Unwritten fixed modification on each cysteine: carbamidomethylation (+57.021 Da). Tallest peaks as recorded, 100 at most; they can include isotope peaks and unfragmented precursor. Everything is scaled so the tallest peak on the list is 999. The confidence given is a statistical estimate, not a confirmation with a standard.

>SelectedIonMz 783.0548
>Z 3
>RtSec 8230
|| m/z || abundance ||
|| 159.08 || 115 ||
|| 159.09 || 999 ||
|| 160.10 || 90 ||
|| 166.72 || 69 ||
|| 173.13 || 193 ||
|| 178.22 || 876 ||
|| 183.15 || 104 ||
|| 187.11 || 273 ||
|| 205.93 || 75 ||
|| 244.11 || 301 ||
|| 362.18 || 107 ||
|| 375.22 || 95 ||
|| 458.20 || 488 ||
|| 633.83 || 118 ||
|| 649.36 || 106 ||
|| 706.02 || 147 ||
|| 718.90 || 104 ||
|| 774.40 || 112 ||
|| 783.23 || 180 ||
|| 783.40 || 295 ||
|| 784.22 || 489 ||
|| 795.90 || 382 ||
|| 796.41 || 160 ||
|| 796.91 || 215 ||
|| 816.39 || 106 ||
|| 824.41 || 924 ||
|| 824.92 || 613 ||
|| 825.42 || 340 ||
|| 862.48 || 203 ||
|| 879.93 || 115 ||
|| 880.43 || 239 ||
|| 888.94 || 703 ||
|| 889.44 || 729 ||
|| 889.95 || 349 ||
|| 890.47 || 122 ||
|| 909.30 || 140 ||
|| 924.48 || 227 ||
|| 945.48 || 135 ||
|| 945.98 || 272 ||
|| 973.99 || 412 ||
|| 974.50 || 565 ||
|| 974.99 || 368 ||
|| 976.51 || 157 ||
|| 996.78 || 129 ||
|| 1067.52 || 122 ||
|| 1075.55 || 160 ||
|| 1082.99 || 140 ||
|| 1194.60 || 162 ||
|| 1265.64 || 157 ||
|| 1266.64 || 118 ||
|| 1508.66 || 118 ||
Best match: DVWGIEGPIDAAFTRINCQGK 0.90
Formula: C103H159N29O32S | Intensity explained: 67% | Precursor neutral mass: 2346.143 Da | Residues the ladder does not order: D1-W3, P8-D10, A12-F13, T14-K21
Identified fragments: immonium W 159.09, immonium W M+1 160.10, a2+ 187.11, internal-WG 244.11, b4+ 458.20, y14++ 795.90, y14++ M+1 796.41, y14++ M+2 796.91, y15++ 824.41, y15++ M+1 824.92, y15++ M+2 825.42, y16-H2O++ 879.93, y16-NH3++ 880.43, y16++ 888.94, y16++ M+1 889.44, y16++ M+2 889.95, y17++ 945.48, y17++ M+1 945.98, y18++ 973.99, y18++ M+1 974.50, y18++ M+2 974.99, y8+ 976.51, y10+ 1194.60, y11+ 1265.64, y11+ M+1 1266.64

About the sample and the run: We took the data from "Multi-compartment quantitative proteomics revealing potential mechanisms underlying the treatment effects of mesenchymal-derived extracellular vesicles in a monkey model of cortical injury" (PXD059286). The biological source of the sample is Macaca mulatta. Sample conditions: material: depleted plasma; health: cortical injury of primary motor cortex; time: 14 days after injury (before second infusion). Protein cleavage by trypsin. Tandem mass spectra were obtained on Orbitrap Fusion Lumos by means of HCD fragmentation.